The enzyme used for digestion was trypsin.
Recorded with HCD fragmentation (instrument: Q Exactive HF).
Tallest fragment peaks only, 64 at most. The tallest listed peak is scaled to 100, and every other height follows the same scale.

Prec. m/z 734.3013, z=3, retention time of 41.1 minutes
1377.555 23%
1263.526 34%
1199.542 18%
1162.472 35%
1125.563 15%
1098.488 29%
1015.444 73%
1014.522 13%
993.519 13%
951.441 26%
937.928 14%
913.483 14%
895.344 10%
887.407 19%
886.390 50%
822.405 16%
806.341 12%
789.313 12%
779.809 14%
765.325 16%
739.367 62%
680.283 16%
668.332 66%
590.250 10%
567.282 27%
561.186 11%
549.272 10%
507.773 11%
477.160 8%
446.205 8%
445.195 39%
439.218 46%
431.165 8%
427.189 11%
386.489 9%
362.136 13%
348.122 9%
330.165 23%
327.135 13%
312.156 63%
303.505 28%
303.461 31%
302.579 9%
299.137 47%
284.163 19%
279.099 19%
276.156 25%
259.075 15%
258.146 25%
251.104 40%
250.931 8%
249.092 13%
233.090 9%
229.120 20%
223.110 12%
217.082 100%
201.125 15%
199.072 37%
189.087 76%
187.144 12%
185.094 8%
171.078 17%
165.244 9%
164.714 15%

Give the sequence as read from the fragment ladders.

The neutral mass is 2199.882 Da for the 3+ precursor at m/z 734.3013.

From the C-terminus, the y series, with water plus one proton (19.018) as its origin:
y2 276.156: +257.138 = perhaps E + K, or R + T (order unknown)
y3 439.218: +163.062 = Y
y4 567.282: +128.064 = Q
y5 668.332: +101.050 = T
y6 739.367: +71.035 = A
y7 886.390: +147.023 = M(+15.99)
y8 1015.444: +129.054 = E
y9 1162.472: +147.028 = M(+15.99)
y10 1263.526: +101.054 = T
y11 1377.555: +114.029 = N
Difference between MH+ and the last y ion: 823.33 = a gap (residues unknown)

Beginning at a proton (1.007), read the b ions from the N-terminus:
b2 217.082: +216.075 = perhaps C + L/I, or D + T, or E + S (order unknown)
b3 330.165: +113.083 = L/I
b4 445.195: +115.030 = D

The complement of y 1377.555 lies 379.15 from b 445.195: a gap (residues unknown)

The steps fix <gap 216.075>LD<gap 379.15>NTM[+15.9949]EM[+15.9949]ATQY<gap 257.138>, where a mass stands for residues that they leave open. Read L as L or I.

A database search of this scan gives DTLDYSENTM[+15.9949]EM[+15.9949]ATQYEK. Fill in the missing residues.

- DT: calculated 216.075, observed 216.075
- YSE: calculated 379.138, observed 379.15
- EK: calculated 257.138, observed 257.138
The peptide's calculated mass is 2199.882 Da.

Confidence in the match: secure
Peak identities:
a2: 189.087
b2-H2O: 199.072
LD-CO internal: 201.125
b2: 217.082
YS-CO internal: 223.110
LD internal: 229.120
YS-H2O internal: 233.090
TM[+15.9949] internal: 249.092
YS internal: 251.104
y2-H2O: 258.146
y2: 276.156
DY internal: 279.099
b3-H2O: 312.156
b3: 330.165
EM[+15.9949]A internal: 348.122
b4-H2O: 427.189
y3: 439.218
b4: 445.195
y4-H2O: 549.272
y4: 567.282
b5-H2O: 590.250
y5: 668.332
y11-H2O^2: 680.283
y6: 739.367
y7-CH4SO: 822.405
y7: 886.390
y8-CH4SO: 951.441
y8: 1015.444
y9: 1162.472
y10: 1263.526
y11: 1377.555